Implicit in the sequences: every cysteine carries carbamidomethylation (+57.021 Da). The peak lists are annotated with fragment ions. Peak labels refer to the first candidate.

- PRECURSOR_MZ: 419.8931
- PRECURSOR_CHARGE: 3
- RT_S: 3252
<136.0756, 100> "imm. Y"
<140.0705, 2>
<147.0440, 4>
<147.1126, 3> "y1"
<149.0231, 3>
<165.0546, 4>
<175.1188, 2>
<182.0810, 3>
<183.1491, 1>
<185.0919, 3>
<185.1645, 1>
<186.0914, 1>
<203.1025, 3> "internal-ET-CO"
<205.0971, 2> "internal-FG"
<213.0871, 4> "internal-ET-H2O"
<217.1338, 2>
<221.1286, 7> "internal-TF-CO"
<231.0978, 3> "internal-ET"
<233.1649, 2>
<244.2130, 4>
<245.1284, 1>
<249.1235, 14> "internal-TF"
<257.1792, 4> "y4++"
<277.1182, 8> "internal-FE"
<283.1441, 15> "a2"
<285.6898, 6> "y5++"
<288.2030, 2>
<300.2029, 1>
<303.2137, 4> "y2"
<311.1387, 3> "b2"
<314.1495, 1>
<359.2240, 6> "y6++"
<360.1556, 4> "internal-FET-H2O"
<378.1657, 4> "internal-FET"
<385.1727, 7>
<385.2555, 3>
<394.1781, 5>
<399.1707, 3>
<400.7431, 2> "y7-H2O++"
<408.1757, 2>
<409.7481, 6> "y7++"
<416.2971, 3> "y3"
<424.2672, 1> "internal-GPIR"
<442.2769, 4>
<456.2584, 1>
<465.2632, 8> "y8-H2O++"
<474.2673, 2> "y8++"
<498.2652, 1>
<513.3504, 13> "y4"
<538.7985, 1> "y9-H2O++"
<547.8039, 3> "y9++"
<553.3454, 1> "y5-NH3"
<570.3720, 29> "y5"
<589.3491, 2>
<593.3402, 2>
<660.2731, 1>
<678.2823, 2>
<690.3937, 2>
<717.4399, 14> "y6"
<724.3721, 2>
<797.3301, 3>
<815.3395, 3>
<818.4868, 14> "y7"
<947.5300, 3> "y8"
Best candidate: YFETFGPIRK
Confidence: 0.99
Modifications: none; Matched intensity: 78%; Bond coverage: 9 of 9; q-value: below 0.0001; Measured neutral mass: 1256.657 Da; Order taken from the database: none

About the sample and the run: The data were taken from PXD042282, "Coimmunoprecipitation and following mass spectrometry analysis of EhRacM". Biological source: Entamoeba histolytica HM-1:IMSS. Recorded for this sample: strain: HM-1:IMSS; material: trophozoites; genotype: HA-EhRacM overexpression; treatment: DSP crosslinking; medium: BIS medium; extract: anti-HA co-immunoprecipitation eluate. Proteins were subjected to digestion with trypsin. The spectra were recorded on Orbitrap Fusion Lumos.